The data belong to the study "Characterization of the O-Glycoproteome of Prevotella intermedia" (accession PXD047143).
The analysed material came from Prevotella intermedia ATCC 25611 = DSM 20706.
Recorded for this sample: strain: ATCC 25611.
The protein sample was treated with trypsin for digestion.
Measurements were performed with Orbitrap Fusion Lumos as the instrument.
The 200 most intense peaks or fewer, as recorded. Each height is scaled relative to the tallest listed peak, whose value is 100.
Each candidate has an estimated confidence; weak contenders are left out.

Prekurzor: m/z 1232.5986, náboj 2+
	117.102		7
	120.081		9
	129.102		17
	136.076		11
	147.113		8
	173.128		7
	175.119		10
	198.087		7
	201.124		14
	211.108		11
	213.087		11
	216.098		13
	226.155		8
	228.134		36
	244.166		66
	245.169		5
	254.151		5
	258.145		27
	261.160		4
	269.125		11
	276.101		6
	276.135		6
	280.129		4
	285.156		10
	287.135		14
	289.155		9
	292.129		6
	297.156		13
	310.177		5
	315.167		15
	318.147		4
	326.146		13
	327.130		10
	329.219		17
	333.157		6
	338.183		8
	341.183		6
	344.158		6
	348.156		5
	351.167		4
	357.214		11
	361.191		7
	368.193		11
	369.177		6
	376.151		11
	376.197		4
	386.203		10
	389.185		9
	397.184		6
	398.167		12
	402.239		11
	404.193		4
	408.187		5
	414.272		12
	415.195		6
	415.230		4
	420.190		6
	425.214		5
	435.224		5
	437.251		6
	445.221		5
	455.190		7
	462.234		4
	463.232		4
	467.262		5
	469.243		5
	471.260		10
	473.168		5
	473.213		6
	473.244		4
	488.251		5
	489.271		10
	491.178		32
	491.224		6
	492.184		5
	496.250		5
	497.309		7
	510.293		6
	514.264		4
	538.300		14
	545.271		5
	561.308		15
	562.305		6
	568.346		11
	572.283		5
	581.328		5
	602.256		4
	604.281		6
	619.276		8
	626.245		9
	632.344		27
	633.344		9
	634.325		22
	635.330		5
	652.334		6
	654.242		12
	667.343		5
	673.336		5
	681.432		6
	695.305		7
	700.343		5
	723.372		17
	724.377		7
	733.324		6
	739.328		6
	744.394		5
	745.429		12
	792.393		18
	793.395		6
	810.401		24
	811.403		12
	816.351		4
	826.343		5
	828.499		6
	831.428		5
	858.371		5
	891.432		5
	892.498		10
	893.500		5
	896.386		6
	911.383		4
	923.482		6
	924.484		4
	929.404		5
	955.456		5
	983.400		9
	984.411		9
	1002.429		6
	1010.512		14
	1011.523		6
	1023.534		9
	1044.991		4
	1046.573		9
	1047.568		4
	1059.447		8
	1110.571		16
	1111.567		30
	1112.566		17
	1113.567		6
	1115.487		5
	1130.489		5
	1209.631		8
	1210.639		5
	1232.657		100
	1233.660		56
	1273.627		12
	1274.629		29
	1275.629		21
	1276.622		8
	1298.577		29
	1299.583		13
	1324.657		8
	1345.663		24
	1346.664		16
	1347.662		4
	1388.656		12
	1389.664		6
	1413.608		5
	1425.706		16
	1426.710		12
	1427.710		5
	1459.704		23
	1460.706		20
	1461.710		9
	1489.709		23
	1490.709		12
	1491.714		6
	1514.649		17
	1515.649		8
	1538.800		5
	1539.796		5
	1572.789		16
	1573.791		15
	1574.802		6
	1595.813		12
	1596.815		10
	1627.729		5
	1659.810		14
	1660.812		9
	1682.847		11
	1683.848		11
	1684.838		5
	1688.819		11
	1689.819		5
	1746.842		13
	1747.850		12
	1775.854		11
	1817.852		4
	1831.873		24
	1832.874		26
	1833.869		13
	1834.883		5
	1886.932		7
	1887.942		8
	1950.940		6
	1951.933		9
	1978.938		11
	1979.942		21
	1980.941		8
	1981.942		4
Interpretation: VQSAGAGFSGLTDYSMFIAM(ox)GIPK
P(correct): 99%
Chemical formula: C110H170N26O34S2
Share of listed intensity explained: 37%
Cleavages seen: 18 of 23
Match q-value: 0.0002
Order not shown by the fragments: V1-Q2, G5-A6, G7-F8, G10-L11, G21-I22
Fragment annotation: y1 = 147.113, y2 = 244.166, y4 = 414.272, y5 = 561.308, y6 = 632.344, y7 = 745.429, y8 = 892.498, y9 = 1023.534, y10 = 1110.571, y11 = 1273.627, y12 = 1388.656, y13 = 1489.709, y15 = 1659.810, y16 = 1746.842, y18 = 1950.940, b2 = 228.134, b3 = 315.167, b4 = 386.203, b6 = 514.264, y1-18 = 129.102, y2-18 = 226.155, y5-64 = 497.309, y6-64 = 568.346, y7-64 = 681.432, y8-64 = 828.499, y10-64 = 1046.573, y11-64 = 1209.631, y12-64 = 1324.657, y13-64 = 1425.706, y14-64 = 1538.800, y15-64 = 1595.813, y16-64 = 1682.847, y18-64 = 1886.932, b2-17 = 211.108, b3-18 = 297.156, b4-18 = 368.193, b4-17 = 369.177, b5-18 = 425.214, b6-18 = 496.250, b8-18 = 700.343, int(SAG-18) = 198.087, int(SAG) = 216.098, int(SGL) = 258.145, int(QSA-18) = 269.125, int(AM(ox)G) = 276.101, int(AGF) = 276.135, int(QSA) = 287.135, int(GFS) = 292.129, int(M(ox)GI) = 318.147, int(GAGF) = 333.157, int(QSAG) = 344.158, int(IAM(ox)G) = 389.185, imm(F) = 120.081, imm(Y) = 136.076, y2 13C = 245.169, y6 13C = 633.344, y8 13C = 893.500, y10-64 13C = 1047.568, y11-64 13C = 1210.639, y12 13C = 1389.664, y13-64 13C = 1426.710, y13-64 13C2 = 1427.710, y13 13C = 1490.709, y13 13C2 = 1491.714, y14-64 13C = 1539.796, y15-64 13C = 1596.815, y15 13C = 1660.812, y16-64 13C = 1683.848, y16-64 13C2 = 1684.838, y16 13C = 1747.850, y18-64 13C = 1887.942, y18 13C = 1951.933